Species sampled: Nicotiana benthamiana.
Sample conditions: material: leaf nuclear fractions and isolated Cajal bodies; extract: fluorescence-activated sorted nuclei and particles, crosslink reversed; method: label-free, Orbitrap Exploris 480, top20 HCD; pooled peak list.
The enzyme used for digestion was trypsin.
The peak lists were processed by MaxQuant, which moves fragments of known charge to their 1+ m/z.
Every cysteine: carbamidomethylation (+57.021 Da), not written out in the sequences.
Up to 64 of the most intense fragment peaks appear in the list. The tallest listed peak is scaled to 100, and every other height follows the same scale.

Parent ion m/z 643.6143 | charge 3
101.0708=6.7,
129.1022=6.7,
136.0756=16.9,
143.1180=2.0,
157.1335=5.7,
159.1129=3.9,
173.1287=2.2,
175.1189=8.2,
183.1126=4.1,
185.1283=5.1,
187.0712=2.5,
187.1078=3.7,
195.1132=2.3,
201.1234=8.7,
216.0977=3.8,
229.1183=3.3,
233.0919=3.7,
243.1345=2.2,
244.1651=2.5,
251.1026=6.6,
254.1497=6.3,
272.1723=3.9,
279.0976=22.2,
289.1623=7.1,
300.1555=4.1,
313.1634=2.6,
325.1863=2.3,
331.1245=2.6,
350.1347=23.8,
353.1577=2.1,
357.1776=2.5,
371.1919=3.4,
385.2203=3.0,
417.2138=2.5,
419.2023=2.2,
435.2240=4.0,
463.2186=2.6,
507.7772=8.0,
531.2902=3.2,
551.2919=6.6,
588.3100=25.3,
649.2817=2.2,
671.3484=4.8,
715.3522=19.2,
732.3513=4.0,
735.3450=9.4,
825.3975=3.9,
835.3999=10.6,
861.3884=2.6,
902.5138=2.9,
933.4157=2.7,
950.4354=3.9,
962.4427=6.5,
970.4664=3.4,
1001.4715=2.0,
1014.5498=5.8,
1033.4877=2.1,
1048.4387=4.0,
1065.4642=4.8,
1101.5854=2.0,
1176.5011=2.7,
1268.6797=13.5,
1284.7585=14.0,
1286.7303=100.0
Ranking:
1. YDALADSQDNTM[Oxidation]GLENR	0.99
Elemental formula: C77H121N23O33S
Mass error: -0.4 ppm
Matched intensity: 37%
Cleavages seen: 11 of 16
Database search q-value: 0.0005
Residues the ladder does not order: Y1-D2, A5-D6, S7-Q8, N10-T11, L14-E15
Fragment annotation:
175.1189 y1
289.1623 y2
531.2902 y4
588.3100 y5
735.3450 y6
950.4354 y8
1065.4642 y9
279.0976 b2
350.1347 b3
463.2186 b4
649.2817 b6
671.3484 y6-CH4SO
933.4157 y8-NH3
1001.4715 y9-CH4SO
1048.4387 y9-NH3
251.1026 a2
435.2240 a4
300.1555 internal-DAL
331.1245 internal-DSQ
357.1776 internal-LEN
371.1919 internal-DALA
101.0708 immonium Q
136.0756 immonium Y